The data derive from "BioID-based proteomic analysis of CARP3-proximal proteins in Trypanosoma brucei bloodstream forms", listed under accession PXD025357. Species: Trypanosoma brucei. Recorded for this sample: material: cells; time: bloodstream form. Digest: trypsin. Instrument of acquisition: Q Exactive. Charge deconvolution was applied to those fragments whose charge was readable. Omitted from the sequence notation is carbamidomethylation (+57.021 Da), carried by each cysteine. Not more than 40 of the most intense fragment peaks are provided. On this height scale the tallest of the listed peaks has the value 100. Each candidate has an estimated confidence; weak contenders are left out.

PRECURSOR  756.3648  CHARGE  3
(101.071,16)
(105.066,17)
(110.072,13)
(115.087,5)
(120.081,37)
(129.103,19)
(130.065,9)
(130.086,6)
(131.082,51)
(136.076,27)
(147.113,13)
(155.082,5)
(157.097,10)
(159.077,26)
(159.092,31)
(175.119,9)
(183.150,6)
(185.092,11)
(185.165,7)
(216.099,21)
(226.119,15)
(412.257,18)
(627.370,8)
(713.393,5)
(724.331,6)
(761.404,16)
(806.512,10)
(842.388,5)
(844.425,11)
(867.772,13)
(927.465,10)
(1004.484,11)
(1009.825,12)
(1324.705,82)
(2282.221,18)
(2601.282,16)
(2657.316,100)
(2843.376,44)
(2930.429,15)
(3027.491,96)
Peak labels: 131.082 [a2], 120.081 [imm. F], 159.077 [b2], 129.103 [y1-H2O], 101.071 [imm. Q], 110.072 [imm. H], 147.113 [y1], 130.086 [y1-NH3]
Top hit: SASTNSGAHMGIFTEM[Oxidation]GLQLAK, tentative, 40%; else SASTNSGAHM[Oxidation]GIFTEMGLQLAK, speculative, 20%; else other, tentative, 40%
Observed mass: 2266.073 Da